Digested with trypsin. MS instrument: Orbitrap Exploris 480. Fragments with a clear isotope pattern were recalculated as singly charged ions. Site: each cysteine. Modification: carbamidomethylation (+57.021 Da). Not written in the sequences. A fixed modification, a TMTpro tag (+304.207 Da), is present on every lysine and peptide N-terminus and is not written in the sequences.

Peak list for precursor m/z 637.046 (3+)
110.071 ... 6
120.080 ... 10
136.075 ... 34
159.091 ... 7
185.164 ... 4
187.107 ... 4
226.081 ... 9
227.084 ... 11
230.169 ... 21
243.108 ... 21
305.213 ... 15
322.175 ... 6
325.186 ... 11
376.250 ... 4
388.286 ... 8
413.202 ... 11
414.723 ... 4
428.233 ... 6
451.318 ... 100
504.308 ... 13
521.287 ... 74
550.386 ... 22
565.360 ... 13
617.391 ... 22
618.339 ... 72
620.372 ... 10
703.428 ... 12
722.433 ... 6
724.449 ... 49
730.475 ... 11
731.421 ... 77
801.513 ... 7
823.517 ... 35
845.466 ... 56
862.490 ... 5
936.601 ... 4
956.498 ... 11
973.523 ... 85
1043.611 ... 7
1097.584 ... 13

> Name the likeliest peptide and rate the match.
  TDPLNQIVSSVK	0.99

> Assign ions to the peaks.
451.32 [y1], 550.39 [y2], 724.45 [y4], 823.52 [y5], 936.60 [y6], 521.29 [b2], 618.34 [b3], 731.42 [b4], 845.47 [b5], 973.52 [b6], 956.50 [b6-17], 703.43 [a4], 187.11 [int. VS], 243.11 [int. NQ], 325.19 [int. PLN], 305.21 [intact tag]